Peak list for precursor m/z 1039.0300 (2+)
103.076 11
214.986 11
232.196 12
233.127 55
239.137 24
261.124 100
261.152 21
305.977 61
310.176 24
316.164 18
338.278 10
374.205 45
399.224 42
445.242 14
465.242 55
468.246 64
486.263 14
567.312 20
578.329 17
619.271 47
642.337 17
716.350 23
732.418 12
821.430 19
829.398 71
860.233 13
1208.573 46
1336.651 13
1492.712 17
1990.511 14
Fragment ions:
  261.152 y2+ +NK
  465.242 y4+ +GF
  578.329 y5+ +L
  821.430 y7+ +GW
  1208.573 y11+
  1336.651 y12+ +Q
  1492.712 y14+ +GV
  399.224 b4+
  486.263 b5+ +S
  642.337 b7+ +VG
  239.137 b2-H2O+
  310.176 b3-H2O+
  468.246 b5-H2O+
  567.312 b6-H2O+
Suggested sequence: (ac)-LTAASVGVQGSGWGWLGFNK, 0.90
Elemental formula: C96H141N25O27 | Theoretical neutral mass: 2076.0429 Da | Precursor error: +1.2 ppm | Intensity explained: 43% | Cleavages seen: 10 of 19 | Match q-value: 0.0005 | Taxon: Homo sapiens | Precursor neutral mass: 2076.045 Da

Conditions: The sample was obtained from Homo sapiens. Sample details: run type: fraction series; material: kidney cortex biopsy, pooled; fraction: gel slice 20. Peptides were generated by digestion with trypsin. The mass spectrometer was Q Exactive HF.